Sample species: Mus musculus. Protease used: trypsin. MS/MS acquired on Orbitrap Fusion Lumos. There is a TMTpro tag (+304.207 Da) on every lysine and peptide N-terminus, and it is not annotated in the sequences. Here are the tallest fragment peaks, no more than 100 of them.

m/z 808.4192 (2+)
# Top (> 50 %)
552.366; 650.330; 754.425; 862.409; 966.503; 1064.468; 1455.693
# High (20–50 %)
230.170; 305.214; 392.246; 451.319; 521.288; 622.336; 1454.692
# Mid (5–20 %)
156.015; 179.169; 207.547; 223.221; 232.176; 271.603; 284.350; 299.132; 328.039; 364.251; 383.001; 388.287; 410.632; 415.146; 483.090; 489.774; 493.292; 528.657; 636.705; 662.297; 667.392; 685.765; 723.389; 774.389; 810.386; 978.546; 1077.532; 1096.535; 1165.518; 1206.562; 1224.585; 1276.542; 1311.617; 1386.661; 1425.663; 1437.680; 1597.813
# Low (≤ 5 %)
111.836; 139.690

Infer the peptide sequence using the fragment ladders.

The neutral mass is 1614.824 Da for the 2+ precursor at m/z 808.4192.

Start at 19.018 (water plus a proton) and follow the y series from the C-terminus:
y1 451.319: +432.301 = K(+304.21)
y2 552.366: +101.047 = T
y3 667.392: +115.026 = D
y4 754.425: +87.033 = S
y6 966.503: +212.078 = perhaps D + P (order unknown)
y8 1224.585: +258.082 = possibly E + E
From the last y ion up to MH+: 391.25 = S with the terminal +304.21

From the N-terminus, the b series, with one proton (1.007) as its origin:
b1 392.246: +391.239 = S with the terminal +304.21
b2 521.288: +129.042 = E
b3 650.330: +129.042 = E
b5 862.409: +212.079 = perhaps D + P (order unknown)
b7 1064.468: +202.059 = perhaps A + M, or C + V, or D + S (order unknown)
b8 1165.518: +101.050 = T
From the last b ion up to MH+ less water: 432.30 = K(+304.21)

Putting the steps together: SEE<212.079>SDTK. This is not a full sequence.

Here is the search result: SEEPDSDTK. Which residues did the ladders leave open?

PD weighs 212.080, for the gap of 212.079.
Its calculated mass is 1614.823 Da, and the precursor gives 1614.824.

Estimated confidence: very high
Marked peaks: y1 = 451.319, y2 = 552.366, y3 = 667.392, y4 = 754.425, y6 = 966.503, y8 = 1224.585, b1 = 392.246, b2 = 521.288, b3 = 650.330, b5 = 862.409, b7 = 1064.468, b8 = 1165.518, y7-H2O = 1077.532, a1 = 364.251, a2 = 493.292, a3 = 622.336, PDSD internal = 415.146, whole tag = 305.214